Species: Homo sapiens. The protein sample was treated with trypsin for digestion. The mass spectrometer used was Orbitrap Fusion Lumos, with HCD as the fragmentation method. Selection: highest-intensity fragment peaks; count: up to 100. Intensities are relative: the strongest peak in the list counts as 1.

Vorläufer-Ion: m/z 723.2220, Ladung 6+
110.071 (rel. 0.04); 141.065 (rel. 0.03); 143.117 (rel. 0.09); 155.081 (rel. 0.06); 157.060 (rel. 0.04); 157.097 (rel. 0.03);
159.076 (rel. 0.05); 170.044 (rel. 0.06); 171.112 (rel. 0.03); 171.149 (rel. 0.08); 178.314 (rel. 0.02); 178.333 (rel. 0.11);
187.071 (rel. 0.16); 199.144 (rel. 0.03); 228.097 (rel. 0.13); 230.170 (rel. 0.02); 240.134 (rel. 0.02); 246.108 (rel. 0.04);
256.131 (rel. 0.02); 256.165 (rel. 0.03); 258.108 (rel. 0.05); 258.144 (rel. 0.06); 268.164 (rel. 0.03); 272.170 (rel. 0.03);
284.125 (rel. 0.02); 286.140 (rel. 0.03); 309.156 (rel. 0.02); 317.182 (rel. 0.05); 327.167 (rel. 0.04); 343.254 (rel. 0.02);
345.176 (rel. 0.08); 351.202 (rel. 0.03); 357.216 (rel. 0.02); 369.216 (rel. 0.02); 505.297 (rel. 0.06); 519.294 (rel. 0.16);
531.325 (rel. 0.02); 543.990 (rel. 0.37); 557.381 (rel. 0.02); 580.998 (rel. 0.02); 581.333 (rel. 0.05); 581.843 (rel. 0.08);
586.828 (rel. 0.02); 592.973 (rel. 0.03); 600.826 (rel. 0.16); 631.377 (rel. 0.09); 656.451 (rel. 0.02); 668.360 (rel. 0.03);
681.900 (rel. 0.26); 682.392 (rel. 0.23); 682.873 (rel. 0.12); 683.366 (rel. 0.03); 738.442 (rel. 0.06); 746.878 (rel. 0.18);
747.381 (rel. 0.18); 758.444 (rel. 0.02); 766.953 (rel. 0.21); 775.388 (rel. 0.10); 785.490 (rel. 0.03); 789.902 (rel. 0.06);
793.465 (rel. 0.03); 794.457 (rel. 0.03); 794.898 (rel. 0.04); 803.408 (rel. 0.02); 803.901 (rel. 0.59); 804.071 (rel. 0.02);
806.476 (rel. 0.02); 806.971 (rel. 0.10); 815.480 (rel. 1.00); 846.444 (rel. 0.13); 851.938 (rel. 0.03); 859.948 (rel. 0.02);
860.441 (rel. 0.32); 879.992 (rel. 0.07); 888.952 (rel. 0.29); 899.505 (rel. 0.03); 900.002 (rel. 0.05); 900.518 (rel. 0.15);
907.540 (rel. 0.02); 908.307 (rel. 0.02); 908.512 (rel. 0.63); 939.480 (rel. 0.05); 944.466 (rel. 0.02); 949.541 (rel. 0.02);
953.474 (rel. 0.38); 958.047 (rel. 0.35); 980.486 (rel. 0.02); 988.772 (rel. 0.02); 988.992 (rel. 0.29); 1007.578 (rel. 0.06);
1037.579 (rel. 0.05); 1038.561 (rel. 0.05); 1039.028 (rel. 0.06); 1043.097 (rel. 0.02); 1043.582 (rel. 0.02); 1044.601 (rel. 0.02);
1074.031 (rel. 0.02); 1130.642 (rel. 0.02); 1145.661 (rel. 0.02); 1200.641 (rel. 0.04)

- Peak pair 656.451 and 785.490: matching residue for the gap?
  The gap is 129.039, which matches glutamate (E), residue mass 129.043.

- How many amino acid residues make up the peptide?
  Residue count: 39.

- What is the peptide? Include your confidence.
  1. (+229.16)-ILTVEDHYYEGGIGEAVSSAVVGEPGITVTHLAVNRVPR (very high)

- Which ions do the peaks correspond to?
  272.170: y2 +PR, 581.843: y10++, 631.377: y11++ +V, 681.900: y12++ +T, 738.442: y13++ +I, 766.953: y14++ +G, 815.480: y15++ +P, 543.990: y15+++, 908.512: y17++ +GE, 958.047: y18++ +V, 1007.578: y19++ +V, 1043.097: y20++ +A, 343.254: b1 +(+229.16)-I, 557.381: b3 +LT, 656.451: b4 +V, 785.490: b5 +E, 900.518: b6 +D, 1037.579: b7 +H, 519.294: b7++, 1200.641: b8 +Y, 600.826: b8++, 746.878: b10++ +YE, 775.388: b11++ +G, 803.901: b12++ +G, 860.441: b13++ +I, 888.952: b14++ +G, 953.474: b15++ +E, 988.992: b16++ +A, 794.457: y7-NH3, 907.540: y8-NH3, 1044.601: y9-NH3, 1145.661: y10-NH3, 758.444: y14-NH3++, 806.476: y15-H2O++, 806.971: y15-NH3++, 899.505: y17-H2O++, 900.002: y17-NH3++, 794.898: b12-H2O++, 944.466: b15-H2O++, 141.065: internal SA-H2O, 143.117: internal GI-CO, 155.081: internal PG, 157.097: internal VG, 159.076: internal SA, 171.112: internal GI, 171.149: internal VV-CO, 187.071: internal EG, 199.144: internal VV, 228.097: internal SSA-H2O, 240.134: internal AVS-H2O, 246.108: internal SSA, 256.165: internal VVG, 258.108: internal GEA, 258.144: internal AVS, 268.164: internal PGI, 284.125: internal GEP, 286.140: internal VGE, 345.176: internal AVSS, 369.216: internal PGIT, 110.071: imm(H), 230.170: intact tag, 747.381: b10++ isotope

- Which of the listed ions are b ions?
  b1, b3, b4, b5, b6, b7, b8, b10, b11, b12, b13, b14, b15 and b16.

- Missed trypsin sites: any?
  1 altogether: after R36.

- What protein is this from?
  Transketolase (TKT, P29401), residues 556 to 594.

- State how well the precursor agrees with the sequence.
  The calculated m/z comes out at 723.2224, for an error of -0.6 ppm.